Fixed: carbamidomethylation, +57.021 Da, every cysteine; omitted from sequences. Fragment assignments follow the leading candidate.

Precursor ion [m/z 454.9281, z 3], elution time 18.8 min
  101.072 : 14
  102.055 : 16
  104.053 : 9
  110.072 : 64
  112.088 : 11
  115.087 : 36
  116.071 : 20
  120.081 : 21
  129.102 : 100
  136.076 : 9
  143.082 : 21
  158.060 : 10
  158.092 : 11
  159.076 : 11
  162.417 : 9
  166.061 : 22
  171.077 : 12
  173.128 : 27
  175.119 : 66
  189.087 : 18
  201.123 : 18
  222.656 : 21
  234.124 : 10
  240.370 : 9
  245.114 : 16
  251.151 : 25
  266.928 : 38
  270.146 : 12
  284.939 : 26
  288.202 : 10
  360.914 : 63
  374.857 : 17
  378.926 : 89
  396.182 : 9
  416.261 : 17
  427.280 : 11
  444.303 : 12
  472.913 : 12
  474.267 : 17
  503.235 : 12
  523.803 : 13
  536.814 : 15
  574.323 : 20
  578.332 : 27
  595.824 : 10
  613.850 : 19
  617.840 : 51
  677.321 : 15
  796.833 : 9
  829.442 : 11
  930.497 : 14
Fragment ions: 175.119 y1, 617.840 y11++, 222.656 y3++, 574.323 y10++, 474.267 y8++, 930.497 y8-NH3, 523.803 y9++, 444.303 y3, 158.092 y1-NH3, 427.280 y3-NH3, 112.088 immonium R-NH3, 288.202 y2
Interpretation: KSTVTSTVDRLR (0.99)
Modified residues: none; Monoisotopic mass: 1361.7627 Da; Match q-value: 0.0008; From protein: Collagenase 3 (Mmp13, P23097); Position in protein: 53-64; Order taken from the database: T5-D9

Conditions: Sample species: Rattus rattus. The sample: material: limb bone; extract: acid-insoluble guanidine hydrochloride extract. Proteolysis: trypsin. Source instrument: Q Exactive HF.